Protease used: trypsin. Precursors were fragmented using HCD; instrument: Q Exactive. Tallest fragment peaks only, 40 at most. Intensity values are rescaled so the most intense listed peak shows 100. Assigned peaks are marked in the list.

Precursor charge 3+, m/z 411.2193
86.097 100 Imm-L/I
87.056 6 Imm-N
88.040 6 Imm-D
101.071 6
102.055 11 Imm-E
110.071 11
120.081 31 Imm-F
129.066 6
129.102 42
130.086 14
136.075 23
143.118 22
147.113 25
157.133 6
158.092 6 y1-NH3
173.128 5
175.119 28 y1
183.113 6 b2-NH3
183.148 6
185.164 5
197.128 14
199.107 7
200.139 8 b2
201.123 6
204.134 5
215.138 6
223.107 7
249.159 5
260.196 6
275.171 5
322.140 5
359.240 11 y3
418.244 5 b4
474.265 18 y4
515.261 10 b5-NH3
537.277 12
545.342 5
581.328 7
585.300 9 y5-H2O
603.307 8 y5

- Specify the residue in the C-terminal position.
  Arginine, symbol R.

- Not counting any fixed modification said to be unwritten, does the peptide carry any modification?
  Nope.

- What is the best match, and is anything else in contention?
  KAFANPEDALR, probability 99%

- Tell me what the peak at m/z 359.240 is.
  Assignment for m/z 359.240: y3, i.e. the last 3 residues (ALR), charge 1+.

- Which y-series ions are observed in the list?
  y1, y3, y4 and y5.